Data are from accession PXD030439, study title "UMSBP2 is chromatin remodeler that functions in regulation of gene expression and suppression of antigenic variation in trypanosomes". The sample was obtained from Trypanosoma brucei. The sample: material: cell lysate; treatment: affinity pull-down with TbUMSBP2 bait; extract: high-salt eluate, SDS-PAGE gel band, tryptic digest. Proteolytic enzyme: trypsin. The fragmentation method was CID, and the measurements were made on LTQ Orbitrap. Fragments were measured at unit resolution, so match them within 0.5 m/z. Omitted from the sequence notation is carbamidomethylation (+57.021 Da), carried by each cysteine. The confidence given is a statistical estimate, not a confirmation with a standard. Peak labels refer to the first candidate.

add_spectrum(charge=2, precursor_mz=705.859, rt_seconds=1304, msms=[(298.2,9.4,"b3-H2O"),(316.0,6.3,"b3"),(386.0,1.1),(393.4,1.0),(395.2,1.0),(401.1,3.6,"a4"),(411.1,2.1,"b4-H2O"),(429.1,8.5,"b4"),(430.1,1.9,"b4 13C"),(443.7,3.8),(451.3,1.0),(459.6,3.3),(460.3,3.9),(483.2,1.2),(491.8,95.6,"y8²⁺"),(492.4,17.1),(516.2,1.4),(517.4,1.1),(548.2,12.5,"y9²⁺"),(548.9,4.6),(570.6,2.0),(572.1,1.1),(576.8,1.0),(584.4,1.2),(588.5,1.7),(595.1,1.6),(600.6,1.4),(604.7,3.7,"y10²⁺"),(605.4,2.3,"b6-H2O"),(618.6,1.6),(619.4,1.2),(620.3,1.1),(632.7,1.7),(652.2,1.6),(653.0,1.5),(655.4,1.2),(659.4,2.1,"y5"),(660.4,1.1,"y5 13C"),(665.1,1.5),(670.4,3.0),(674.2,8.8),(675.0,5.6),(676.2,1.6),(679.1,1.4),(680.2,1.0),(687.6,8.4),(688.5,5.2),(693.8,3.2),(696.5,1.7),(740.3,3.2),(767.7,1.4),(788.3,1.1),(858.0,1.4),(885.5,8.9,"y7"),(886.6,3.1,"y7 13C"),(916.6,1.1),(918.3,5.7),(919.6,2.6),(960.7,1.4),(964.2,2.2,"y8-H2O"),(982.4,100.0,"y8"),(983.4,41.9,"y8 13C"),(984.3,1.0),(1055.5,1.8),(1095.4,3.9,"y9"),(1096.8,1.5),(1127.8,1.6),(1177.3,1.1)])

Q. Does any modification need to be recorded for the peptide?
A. Yes: oxidation on M10.

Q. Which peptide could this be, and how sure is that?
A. TTILPPEAHM[Oxidation]ER
Assignment confidence: confident, 99%
Runners-up: none close

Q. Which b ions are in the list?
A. b3 and b4.

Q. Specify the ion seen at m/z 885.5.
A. The ion at m/z 885.5 is y7, corresponding to the last 7 residues (PEAHMER), charge 1+.

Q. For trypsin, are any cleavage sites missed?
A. No.

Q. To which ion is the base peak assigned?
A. The peak at m/z 982.4 is the ion y8, which here means the last 8 residues (PPEAHMER), charge 1+.